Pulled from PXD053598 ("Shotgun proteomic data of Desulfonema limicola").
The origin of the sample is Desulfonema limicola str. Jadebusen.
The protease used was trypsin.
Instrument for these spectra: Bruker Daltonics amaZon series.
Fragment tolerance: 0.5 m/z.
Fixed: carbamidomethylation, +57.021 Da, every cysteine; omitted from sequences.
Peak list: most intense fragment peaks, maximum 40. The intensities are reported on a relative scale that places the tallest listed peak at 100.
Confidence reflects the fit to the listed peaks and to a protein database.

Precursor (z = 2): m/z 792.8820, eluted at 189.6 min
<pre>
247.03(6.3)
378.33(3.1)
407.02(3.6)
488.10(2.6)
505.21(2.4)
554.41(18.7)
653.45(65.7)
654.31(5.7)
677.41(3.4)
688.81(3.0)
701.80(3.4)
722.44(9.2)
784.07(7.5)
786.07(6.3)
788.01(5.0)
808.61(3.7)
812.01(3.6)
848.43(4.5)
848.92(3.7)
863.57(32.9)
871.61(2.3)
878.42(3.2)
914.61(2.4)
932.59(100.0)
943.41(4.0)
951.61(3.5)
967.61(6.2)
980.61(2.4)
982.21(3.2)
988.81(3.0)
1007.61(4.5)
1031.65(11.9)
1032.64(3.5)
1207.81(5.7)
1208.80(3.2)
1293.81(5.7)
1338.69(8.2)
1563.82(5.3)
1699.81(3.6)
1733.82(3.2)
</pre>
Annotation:
* 247.03 = y2
* 378.33 = y3
* 722.44 = y7
* 932.59 = y9
* 1031.65 = y10
* 1293.81 = y12
* 554.41 = b5
* 653.45 = b6
* 863.57 = b8
* 1007.61 = b10
* 1207.81 = b12
* 1338.69 = b13
* 914.61 = y9-H2O
* 784.07 = p-H2O^2
* 654.31 = b6 M+1
* 1032.64 = y10 M+1
* 1208.80 = b12 M+1
Ranking:
* GYADFVPLGSSIMPM 99%
Precursor error: +8.2 ppm
Intensity explained: 78%
Bond coverage: 7 of 14
Protein match: Adenylylsulfate reductase, subunit beta (aprB, A0A975GFL4)
Protein positions: 66-80
Organism: Desulfonema limicola
Stretches of unproven order: G1-A3, D4-F5, P7-L8, G9-S10, S11-I12, P14-M15